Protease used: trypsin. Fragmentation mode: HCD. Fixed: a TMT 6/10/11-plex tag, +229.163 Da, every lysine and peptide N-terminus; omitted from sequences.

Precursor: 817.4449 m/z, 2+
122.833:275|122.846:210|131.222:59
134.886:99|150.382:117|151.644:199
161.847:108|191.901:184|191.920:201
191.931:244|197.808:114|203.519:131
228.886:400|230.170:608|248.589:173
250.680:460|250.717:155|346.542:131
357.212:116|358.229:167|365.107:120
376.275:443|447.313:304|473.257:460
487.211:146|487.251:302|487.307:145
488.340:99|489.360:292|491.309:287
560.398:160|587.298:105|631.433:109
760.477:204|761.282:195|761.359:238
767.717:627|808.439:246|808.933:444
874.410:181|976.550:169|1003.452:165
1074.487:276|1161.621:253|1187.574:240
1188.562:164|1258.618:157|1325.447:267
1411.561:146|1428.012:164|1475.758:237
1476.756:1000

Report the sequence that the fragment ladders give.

The precursor has m/z 817.4449 and charge 2+, which gives a neutral mass of 1632.875 Da.

Beginning at water plus a proton (19.018), read the y ions from the C-terminus:
y1 376.275: +357.257 = K(+229.16)
y2 447.313: +71.038 = A
y3 560.398: +113.085 = L/I
y4 631.433: +71.035 = A
y5 760.477: +129.044 = E
y7 976.550: +216.073 = a gap that fits D + T, or E + S (order open)
y9 1161.621: +185.071 = a gap that fits A + N, or G + Q (order open)
The whole peptide (MH+) lies 472.26 above the last y ion, matching a gap that fits D + Q, or E + N, or G + W, after taking off the terminal +229.16 (order open)

b series read N-terminus first; origin at a proton (1.007):
b1 358.229: +357.222 = Q with the terminal +229.16
b2 473.257: +115.028 = D
b3 587.298: +114.041 = N
b 874.410: +287.112 = a gap that fits T + W (order open)
b 1003.452: +129.042 = E
b 1074.487: +71.035 = A
b 1187.574: +113.087 = L/I
b 1258.618: +71.044 = A
MH+ - H2O - last b ion: 357.25 = K(+229.16)

Joining the ladders at b 587.298 and y 976.550: 71.04 = A

Putting the steps together: QDNA[gap 216.073]EALAK. This is not a full sequence. Leu and Ile weigh the same, so both are written L.

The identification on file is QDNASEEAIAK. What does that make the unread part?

- SE: calculated 216.075, observed 216.073
Whole peptide: calculated 1632.872 Da, measured 1632.875.

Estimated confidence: 0.99
Fragment annotation: {"230.17": "cleaved tag", "358.23": "b(1)", "376.28": "y(1)", "447.31": "y(2)", "473.26": "b(2)", "560.40": "y(3)", "587.30": "b(3)", "631.43": "y(4)", "760.48": "y(5)", "808.44": "p-H2O²⁺", "808.93": "p-NH3²⁺", "874.41": "b(6)", "976.55": "y(7)", "1003.45": "b(7)", "1074.49": "b(8)", "1161.62": "y(9)", "1187.57": "b(9)", "1258.62": "b(10)"}